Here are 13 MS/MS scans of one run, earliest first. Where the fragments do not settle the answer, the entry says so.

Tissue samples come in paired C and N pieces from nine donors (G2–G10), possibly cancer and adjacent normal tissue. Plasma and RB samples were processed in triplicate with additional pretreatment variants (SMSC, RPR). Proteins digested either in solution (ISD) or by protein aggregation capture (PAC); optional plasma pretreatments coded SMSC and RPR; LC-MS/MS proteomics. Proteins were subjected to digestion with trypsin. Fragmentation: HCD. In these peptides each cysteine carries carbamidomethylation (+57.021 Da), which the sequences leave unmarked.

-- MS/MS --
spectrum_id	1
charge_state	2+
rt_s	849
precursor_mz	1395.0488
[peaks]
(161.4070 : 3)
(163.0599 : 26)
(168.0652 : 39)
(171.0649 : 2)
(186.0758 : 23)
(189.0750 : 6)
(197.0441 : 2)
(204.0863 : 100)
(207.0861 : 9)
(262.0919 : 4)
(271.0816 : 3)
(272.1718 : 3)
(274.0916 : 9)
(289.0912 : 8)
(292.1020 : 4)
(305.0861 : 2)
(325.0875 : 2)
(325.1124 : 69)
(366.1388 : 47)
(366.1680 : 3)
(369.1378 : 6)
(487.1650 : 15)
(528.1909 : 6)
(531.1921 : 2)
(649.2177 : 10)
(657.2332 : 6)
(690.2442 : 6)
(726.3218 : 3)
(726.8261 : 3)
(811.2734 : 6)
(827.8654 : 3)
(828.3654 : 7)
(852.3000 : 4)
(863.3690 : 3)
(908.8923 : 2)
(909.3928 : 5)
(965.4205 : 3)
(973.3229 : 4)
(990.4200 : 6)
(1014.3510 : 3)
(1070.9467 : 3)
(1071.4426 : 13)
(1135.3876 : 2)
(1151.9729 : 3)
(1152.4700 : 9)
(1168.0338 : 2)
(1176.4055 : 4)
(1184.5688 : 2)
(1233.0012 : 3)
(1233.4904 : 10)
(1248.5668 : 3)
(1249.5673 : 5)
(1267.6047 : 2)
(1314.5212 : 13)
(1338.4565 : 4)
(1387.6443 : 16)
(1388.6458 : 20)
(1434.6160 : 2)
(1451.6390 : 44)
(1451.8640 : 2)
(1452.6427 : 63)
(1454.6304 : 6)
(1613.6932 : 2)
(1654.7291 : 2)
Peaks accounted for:
mz,ion
168.07,HexNAc-2H2O oxonium
186.08,HexNAc-H2O oxonium
204.09,HexNAc oxonium
272.17,y2
366.14,HexHexNAc oxonium
528.19,Hex2HexNAc oxonium
726.32,Y1^2
726.83,Y1^2 iso1
827.87,Y2^2
828.37,Y2^2 iso1
863.37,y7
908.89,Y3^2
909.39,Y3^2 iso1
1070.95,Y5^2
1248.57,Y0
1249.57,Y0 iso1
1451.64,Y1
1452.64,Y1 iso1
1654.73,Y2
Ranking: {"ANVTSENNM(ox)PR plus an N-glycan near 1541 Da; its composition is open": "90%"}

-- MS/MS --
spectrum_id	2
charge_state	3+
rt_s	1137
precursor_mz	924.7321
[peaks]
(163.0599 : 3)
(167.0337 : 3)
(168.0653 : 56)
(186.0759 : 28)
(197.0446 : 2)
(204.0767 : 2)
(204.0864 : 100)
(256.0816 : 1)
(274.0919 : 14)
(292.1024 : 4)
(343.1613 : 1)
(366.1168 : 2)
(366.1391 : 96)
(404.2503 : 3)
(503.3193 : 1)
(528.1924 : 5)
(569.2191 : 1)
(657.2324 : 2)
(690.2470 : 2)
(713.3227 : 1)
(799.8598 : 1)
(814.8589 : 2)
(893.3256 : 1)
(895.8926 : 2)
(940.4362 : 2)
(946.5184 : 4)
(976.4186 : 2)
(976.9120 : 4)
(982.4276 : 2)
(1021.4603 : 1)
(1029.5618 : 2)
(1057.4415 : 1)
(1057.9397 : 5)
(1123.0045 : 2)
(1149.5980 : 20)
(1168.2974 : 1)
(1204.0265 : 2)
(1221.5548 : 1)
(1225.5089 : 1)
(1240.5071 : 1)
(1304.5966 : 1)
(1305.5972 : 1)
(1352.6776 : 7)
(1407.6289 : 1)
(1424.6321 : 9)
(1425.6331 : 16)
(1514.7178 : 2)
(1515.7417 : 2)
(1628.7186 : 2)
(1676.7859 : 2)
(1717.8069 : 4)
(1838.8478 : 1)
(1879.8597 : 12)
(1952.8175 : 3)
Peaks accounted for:
mz,ion
168.07,HexNAc-2H2O oxonium
186.08,HexNAc-H2O oxonium
204.09,HexNAc oxonium
343.16,b3
366.14,HexHexNAc oxonium
404.25,y4
503.32,y5
528.19,Hex2HexNAc oxonium
946.52,Y0
1149.60,Y1
1352.68,Y2
1514.72,Y3
1676.79,Y4
1838.85,Y5
Ranking: {"LNDTVGVTK, glycosylated (about 1826 Da of glycan, composition uncertain)": "90%"}

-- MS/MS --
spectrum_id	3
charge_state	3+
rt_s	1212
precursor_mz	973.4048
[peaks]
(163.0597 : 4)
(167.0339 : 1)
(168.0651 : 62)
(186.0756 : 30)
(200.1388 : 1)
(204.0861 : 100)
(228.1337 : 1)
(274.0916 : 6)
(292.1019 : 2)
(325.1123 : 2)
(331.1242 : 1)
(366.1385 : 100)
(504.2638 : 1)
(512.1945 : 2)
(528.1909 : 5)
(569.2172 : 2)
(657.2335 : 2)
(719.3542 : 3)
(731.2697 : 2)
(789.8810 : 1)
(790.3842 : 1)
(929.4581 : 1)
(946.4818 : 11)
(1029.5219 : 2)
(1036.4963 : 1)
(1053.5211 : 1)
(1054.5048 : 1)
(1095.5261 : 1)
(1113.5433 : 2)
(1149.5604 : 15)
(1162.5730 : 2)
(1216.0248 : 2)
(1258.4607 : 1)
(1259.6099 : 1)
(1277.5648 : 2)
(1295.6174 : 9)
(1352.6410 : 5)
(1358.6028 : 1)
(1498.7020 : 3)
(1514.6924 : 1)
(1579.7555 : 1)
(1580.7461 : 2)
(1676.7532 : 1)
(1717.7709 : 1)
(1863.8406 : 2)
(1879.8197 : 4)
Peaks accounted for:
mz,ion
168.07,HexNAc-2H2O oxonium
186.08,HexNAc-H2O oxonium
200.14,a2
204.09,HexNAc oxonium
228.13,b2
331.12,internal SQD
366.14,HexHexNAc oxonium
504.26,y4
512.19,HexHexNAcFuc oxonium
528.19,Hex2HexNAc oxonium
719.35,y6
946.48,Y0
1149.56,Y1
1295.62,Y1+Fuc
1352.64,Y2
1498.70,Y2+Fuc
1514.69,Y3
1676.75,Y4
Ranking: {"NISQDLEK with an N-glycan of about 1972 Da, composition not settled": "90%"}

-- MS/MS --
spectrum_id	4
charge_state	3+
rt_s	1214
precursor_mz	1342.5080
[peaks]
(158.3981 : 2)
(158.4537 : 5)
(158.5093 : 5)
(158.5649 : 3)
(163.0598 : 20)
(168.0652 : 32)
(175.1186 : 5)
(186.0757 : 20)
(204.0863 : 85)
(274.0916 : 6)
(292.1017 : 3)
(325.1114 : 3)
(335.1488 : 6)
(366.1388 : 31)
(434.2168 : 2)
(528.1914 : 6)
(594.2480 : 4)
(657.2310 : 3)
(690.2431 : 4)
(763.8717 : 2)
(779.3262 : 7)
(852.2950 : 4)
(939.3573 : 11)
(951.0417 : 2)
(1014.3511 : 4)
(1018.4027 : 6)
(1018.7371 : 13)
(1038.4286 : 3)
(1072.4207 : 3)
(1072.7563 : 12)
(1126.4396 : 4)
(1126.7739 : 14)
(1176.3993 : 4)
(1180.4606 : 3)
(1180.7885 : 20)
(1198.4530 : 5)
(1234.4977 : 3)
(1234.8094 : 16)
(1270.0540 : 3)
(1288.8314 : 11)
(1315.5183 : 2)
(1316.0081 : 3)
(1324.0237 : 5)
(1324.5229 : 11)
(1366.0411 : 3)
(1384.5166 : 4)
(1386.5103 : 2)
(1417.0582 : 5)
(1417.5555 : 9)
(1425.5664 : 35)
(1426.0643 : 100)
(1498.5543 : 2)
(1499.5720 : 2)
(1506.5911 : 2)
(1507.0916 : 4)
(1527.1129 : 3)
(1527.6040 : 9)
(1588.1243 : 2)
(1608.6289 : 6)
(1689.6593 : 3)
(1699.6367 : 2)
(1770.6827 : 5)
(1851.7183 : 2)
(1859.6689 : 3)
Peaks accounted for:
mz,ion
168.07,HexNAc-2H2O oxonium
175.12,y1
186.08,HexNAc-H2O oxonium
204.09,HexNAc oxonium
335.15,y2
366.14,HexHexNAc oxonium
434.22,y3
528.19,Hex2HexNAc oxonium
594.25,y4
779.33,y6
939.36,y7
1018.40,b9-NH3
1038.43,y8
1072.42,Y3^3
1072.76,Y3^3 iso1
1126.44,Y4^3
1126.77,Y4^3 iso1
1180.46,Y5^3
1198.45,y9
1324.02,Y0^2
1324.52,Y0^2 iso1
1384.52,y11
1425.57,Y1^2
1426.06,Y1^2 iso1
1498.55,y12
1527.11,Y2^2
1527.60,Y2^2 iso1
1699.64,y14
1859.67,y15
Ranking: {"KENSSEICSNNGECVCGQCVCR, glycosylated (about 1378 Da of glycan, composition uncertain)": "90%"}

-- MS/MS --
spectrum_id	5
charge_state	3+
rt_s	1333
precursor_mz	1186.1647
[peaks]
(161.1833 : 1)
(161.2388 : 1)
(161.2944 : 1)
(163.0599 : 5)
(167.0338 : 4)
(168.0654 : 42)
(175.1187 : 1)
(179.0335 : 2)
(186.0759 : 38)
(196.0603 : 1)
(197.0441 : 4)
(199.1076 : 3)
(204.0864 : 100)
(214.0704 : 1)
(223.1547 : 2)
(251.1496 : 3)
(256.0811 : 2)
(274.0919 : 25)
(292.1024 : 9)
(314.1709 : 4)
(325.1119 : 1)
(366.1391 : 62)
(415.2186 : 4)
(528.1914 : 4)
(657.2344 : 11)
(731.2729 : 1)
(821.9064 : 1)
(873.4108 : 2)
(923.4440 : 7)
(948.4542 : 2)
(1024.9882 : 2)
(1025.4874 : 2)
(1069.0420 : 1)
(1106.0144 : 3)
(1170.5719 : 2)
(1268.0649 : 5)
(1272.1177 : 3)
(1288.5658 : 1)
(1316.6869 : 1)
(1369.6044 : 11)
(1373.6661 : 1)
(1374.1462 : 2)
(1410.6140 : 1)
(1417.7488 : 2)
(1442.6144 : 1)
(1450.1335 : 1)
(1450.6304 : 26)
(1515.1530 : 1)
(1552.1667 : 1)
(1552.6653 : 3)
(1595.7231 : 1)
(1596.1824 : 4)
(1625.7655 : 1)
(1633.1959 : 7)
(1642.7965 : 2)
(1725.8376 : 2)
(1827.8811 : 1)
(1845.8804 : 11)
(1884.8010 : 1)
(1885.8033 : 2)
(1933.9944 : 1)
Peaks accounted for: nothing assigned
Ranking: no reliable match

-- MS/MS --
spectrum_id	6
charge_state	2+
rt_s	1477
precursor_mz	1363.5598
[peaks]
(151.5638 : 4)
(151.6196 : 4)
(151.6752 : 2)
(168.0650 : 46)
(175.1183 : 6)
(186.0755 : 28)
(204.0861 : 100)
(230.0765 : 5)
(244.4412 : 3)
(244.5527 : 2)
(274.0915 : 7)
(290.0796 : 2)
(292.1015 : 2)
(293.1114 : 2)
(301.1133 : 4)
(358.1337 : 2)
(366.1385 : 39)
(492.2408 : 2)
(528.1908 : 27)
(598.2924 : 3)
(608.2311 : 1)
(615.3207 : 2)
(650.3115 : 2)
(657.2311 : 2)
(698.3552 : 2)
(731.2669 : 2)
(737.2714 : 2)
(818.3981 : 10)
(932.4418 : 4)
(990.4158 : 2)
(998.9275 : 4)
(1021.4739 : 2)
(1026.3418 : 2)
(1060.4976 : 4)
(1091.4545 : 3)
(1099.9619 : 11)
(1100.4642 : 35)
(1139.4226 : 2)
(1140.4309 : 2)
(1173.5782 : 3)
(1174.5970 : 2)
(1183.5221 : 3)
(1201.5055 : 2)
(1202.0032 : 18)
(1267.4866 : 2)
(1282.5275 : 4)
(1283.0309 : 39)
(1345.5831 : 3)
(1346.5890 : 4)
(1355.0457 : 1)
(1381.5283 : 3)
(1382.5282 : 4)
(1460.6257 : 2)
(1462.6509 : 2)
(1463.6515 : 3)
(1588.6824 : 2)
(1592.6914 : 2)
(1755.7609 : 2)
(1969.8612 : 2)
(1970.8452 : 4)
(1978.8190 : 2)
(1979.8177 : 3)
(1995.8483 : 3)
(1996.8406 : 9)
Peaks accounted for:
mz,ion
168.07,HexNAc-2H2O oxonium
175.12,y1
186.08,HexNAc-H2O oxonium
204.09,HexNAc oxonium
230.08,b2
290.08,internal EC
293.11,internal YE
301.11,b3
358.13,b4
366.14,HexHexNAc oxonium
528.19,Hex2HexNAc oxonium
598.29,y6-NH3
608.23,b6
615.32,y6
737.27,b7
1026.34,b9
1099.96,Y1^2
1139.42,b10
1140.43,b10 iso1
1201.51,Y2^2
1267.49,b11
1282.53,Y3^2
1381.53,b12
1382.53,b12 iso1
1995.85,Y0
Ranking: {"NDAGSYECEIQNPASANR with an N-glycan of about 730 Da, composition not settled": "90%"}

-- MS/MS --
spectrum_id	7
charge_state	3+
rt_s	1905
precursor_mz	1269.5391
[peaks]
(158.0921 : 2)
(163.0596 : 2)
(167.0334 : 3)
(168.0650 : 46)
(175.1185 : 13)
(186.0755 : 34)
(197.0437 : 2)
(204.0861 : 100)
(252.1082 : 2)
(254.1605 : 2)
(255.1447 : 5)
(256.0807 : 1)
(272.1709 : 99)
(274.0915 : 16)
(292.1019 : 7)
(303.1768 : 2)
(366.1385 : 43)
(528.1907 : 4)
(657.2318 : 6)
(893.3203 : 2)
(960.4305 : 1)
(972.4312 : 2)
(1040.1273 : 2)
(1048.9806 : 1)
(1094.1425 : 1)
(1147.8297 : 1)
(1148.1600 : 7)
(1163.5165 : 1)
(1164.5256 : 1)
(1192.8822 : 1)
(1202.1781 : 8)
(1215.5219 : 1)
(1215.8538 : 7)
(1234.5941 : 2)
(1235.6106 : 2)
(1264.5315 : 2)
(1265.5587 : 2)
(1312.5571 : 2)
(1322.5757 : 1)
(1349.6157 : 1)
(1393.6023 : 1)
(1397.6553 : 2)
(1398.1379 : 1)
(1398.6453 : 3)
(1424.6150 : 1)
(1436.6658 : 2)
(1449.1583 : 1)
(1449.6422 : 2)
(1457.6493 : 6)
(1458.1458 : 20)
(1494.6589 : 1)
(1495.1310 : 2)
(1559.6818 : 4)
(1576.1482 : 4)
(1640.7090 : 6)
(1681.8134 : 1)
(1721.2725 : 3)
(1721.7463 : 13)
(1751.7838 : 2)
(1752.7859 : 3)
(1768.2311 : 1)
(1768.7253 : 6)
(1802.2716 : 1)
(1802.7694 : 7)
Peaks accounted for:
mz,ion
158.09,y1-NH3
168.07,HexNAc-2H2O oxonium
175.12,y1
186.08,HexNAc-H2O oxonium
204.09,HexNAc oxonium
252.11,b2
254.16,y2-H2O
255.14,y2-NH3
272.17,y2
366.14,HexHexNAc oxonium
528.19,Hex2HexNAc oxonium
960.43,b8
1147.83,Y4^3
1164.53,y20-H2O^2
1234.59,y11
1349.62,y12
1436.67,y13
1457.65,Y1^2
1751.78,y15
1752.79,y15 iso1
1802.27,Y5^2
Ranking: {"HNNDTQHIWESDSNEFSVIADPR plus an N-glycan near 1095 Da; its composition is open": "90%"}

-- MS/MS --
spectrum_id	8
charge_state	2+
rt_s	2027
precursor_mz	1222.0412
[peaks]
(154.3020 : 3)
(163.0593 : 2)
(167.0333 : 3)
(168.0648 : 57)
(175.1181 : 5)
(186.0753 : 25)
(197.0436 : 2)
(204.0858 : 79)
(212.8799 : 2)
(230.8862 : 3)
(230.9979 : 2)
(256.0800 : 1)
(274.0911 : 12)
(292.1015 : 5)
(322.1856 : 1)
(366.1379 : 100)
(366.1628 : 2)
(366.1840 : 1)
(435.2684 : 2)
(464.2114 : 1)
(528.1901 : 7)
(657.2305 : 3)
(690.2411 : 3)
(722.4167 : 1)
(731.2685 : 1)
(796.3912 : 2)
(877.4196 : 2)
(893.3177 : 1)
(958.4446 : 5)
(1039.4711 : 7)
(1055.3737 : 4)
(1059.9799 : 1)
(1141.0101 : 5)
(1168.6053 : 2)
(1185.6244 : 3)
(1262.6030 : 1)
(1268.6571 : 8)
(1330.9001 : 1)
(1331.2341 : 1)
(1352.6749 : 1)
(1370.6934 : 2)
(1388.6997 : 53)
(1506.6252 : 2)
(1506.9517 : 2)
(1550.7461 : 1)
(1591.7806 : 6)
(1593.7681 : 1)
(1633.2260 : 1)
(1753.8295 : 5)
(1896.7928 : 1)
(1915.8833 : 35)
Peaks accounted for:
mz,ion
168.06,HexNAc-2H2O oxonium
175.12,y1
186.08,HexNAc-H2O oxonium
204.09,HexNAc oxonium
322.19,y2
366.14,HexHexNAc oxonium
435.27,y3
464.21,b4
528.19,Hex2HexNAc oxonium
722.42,y6
796.39,Y2^2
877.42,Y3^2
958.44,Y4^2
1039.47,Y5^2
1185.62,Y0
1388.70,Y1
1591.78,Y2
1753.83,Y3
1915.88,Y4
Ranking: {"SYNVTSVLFR carrying about 1257 Da of N-glycan of unsettled composition": "90%"}

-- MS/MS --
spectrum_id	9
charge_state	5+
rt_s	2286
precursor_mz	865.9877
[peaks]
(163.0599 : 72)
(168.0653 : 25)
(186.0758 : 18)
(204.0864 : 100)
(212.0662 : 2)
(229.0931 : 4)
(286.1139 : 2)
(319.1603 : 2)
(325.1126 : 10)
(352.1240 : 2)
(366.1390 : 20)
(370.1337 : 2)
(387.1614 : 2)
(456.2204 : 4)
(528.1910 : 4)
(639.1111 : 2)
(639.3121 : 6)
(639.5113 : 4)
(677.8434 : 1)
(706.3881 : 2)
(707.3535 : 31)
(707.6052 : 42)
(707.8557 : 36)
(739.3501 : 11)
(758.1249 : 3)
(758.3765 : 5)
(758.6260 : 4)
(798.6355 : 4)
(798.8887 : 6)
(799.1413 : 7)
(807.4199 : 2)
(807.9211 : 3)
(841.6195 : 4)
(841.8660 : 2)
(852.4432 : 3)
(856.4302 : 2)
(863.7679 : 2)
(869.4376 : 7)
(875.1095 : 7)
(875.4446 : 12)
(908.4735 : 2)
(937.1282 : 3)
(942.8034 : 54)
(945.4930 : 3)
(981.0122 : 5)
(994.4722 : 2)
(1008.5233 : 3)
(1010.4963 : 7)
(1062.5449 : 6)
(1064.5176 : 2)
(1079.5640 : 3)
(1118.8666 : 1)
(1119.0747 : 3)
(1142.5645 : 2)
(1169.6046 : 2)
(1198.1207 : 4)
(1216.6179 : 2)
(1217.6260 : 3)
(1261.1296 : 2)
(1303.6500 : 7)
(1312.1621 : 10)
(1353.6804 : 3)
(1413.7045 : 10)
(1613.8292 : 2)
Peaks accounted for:
mz,ion
168.07,HexNAc-2H2O oxonium
186.08,HexNAc-H2O oxonium
204.09,HexNAc oxonium
212.07,b2-NH3
229.09,b2
286.11,b3
319.16,y3
366.14,HexHexNAc oxonium
370.13,b4-NH3
387.16,b4
456.22,y4
528.19,Hex2HexNAc oxonium
639.11,Y3^5
639.31,Y3^5 iso1
639.51,Y3^5 iso2
707.35,Y1^4
707.61,Y1^4 iso1
707.86,Y1^4 iso2
739.35,y6
758.12,Y2^4
758.38,Y2^4 iso1
758.63,Y2^4 iso2
798.64,Y3^4
798.89,Y3^4 iso1
799.14,Y3^4 iso2
807.42,y14^2
807.92,y14^2 iso1
852.44,y7
875.11,Y0^3
875.44,Y0^3 iso1
942.80,Y1^3
945.49,y16^2
981.01,y17^2
1008.52,y9
1010.50,b9
1062.54,y18^2
1064.52,Y3^3
1079.56,y10
1119.07,y19^2
1169.60,y20^2
1198.12,y21^2
1216.62,y11
1217.63,y11 iso1
1312.16,Y0^2
1353.68,y12
1413.70,Y1^2
1613.83,y14
Ranking: {"NN(HexNAc2Hex8)GTLYAYIFLHHAGVLPWHDGK": "90%"}
Molecular formula: C188H281N35O81
Mass error: +1.8 ppm
Cleavages seen: 15 of 22

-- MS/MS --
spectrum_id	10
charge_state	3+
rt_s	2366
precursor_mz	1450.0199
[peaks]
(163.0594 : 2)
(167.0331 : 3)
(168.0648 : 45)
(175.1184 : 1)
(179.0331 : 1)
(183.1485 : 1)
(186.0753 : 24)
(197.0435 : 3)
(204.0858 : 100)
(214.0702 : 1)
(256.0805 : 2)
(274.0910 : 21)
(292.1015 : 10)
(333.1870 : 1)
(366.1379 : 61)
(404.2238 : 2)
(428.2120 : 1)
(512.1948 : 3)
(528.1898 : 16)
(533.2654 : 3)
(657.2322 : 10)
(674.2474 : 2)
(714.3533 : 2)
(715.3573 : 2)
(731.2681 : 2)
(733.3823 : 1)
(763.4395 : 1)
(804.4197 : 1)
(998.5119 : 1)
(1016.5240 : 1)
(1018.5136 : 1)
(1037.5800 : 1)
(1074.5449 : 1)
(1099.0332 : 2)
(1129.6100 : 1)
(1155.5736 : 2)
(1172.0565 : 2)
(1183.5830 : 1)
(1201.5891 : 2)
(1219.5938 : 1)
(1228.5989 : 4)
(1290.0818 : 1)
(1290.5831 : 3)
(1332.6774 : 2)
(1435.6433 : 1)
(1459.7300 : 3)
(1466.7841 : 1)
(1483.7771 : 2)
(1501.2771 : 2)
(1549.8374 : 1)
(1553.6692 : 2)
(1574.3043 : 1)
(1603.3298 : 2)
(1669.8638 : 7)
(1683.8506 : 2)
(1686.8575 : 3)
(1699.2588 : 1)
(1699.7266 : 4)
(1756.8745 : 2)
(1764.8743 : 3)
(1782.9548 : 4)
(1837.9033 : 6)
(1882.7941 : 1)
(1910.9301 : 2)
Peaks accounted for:
mz,ion
168.06,HexNAc-2H2O oxonium
175.12,y1
186.08,HexNAc-H2O oxonium
204.09,HexNAc oxonium
333.19,y3
366.14,HexHexNAc oxonium
404.22,y4
428.21,b4
512.19,HexHexNAcFuc oxonium
528.19,Hex2HexNAc oxonium
533.27,y5
733.38,y7
804.42,y8
998.51,b10-H2O
1016.52,b10
1129.61,b11
1466.78,y14
1501.28,Y2^2
1574.30,Y2+Fuc^2
Ranking: {"EANLTSSVTILPLPLQNATVEAGTR plus an N-glycan near 1753 Da; its composition is open": "90%"}

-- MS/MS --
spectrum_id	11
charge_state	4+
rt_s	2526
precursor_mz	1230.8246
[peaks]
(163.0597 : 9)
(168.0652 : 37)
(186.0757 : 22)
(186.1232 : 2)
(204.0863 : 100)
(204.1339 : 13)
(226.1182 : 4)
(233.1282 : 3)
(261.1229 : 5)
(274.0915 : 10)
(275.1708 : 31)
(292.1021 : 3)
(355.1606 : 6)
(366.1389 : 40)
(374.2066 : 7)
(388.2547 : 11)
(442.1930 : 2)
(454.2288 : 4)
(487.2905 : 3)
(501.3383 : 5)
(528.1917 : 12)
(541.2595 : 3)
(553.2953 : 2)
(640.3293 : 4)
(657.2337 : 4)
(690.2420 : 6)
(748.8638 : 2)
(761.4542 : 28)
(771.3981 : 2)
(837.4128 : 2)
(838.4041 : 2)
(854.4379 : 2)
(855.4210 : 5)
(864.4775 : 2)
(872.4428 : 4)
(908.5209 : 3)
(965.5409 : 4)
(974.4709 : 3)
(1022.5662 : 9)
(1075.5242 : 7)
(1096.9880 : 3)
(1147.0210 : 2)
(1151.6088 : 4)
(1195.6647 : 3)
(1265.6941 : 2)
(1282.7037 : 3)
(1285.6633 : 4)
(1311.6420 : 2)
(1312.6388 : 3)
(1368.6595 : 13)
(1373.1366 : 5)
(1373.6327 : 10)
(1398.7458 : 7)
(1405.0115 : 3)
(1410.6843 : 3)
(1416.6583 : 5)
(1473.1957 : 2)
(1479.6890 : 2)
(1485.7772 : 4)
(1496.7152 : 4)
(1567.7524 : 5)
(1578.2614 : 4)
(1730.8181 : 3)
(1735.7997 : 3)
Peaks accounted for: nothing assigned
Ranking: unidentified

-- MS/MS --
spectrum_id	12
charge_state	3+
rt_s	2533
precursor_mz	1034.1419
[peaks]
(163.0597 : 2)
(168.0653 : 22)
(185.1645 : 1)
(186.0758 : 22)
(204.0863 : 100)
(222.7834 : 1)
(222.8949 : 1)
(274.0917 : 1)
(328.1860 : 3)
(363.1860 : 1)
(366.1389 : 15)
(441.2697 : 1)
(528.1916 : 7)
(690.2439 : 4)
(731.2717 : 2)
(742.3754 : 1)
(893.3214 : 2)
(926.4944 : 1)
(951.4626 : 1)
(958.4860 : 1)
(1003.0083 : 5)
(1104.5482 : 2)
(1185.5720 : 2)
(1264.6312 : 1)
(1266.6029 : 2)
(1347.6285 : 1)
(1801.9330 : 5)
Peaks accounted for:
mz,ion
168.07,HexNAc-2H2O oxonium
185.16,a2
186.08,HexNAc-H2O oxonium
204.09,HexNAc oxonium
328.19,b3
363.19,y3
366.14,HexHexNAc oxonium
441.27,b4
528.19,Hex2HexNAc oxonium
742.38,b6
926.49,b8
1003.01,Y1^2
1104.55,Y2^2
1185.57,Y3^2
1266.60,Y4^2
1347.63,Y5^2
1801.93,Y0
Ranking: {"VIDLWDLAQSAN(HexNAc4Hex3)LTDK": "90%"}
Molecular formula: C130H210N24O62
Mass error: +0.7 ppm
Cleavages seen: 5 of 15

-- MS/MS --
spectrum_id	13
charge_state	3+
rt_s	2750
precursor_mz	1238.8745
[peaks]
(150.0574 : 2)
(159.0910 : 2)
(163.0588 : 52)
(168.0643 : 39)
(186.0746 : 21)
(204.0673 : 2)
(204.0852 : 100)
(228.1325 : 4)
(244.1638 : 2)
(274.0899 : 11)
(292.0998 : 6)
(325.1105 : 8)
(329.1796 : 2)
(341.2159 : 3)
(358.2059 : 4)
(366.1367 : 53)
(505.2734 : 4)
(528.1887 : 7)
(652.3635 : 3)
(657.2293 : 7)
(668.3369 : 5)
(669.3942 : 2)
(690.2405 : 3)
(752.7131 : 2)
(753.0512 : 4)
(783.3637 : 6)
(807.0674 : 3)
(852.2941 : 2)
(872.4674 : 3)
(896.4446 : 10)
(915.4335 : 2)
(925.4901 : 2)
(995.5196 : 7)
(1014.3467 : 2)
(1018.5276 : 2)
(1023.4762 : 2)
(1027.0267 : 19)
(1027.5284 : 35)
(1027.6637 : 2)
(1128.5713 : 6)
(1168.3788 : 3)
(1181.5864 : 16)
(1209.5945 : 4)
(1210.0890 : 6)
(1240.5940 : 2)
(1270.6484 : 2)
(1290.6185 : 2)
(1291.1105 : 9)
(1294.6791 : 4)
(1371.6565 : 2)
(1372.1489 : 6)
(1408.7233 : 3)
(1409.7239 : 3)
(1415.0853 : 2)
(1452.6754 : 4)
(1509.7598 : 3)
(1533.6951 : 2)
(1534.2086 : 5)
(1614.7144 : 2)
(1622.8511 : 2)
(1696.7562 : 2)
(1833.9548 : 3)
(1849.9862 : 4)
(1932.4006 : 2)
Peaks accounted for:
mz,ion
159.09,imm. W
168.06,HexNAc-2H2O oxonium
186.07,HexNAc-H2O oxonium
204.09,HexNAc oxonium
228.13,b2
244.16,y2
329.18,internal NIT
341.22,b3
358.21,y4
366.14,HexHexNAc oxonium
505.27,y5
528.19,Hex2HexNAc oxonium
652.36,b6-NH3
668.34,y6
669.39,b6
752.71,Y2^3
753.05,Y2^3 iso1
783.36,y7
896.44,y8
925.49,Y0^2
995.52,y9
1027.03,Y1^2
1027.53,Y1^2 iso1
1128.57,Y2^2
1181.59,y10
1209.59,Y3^2
1210.09,Y3^2 iso1
1290.62,Y4^2
1294.68,y11
1371.66,Y5^2
1372.15,Y5^2 iso1
1408.72,y12
1409.72,y12 iso1
1509.76,y13
1622.85,y14
1849.99,Y0
Ranking: {"LNITNIWVLDYFGGPK, glycosylated (about 1865 Da of glycan, composition uncertain)": "90%"}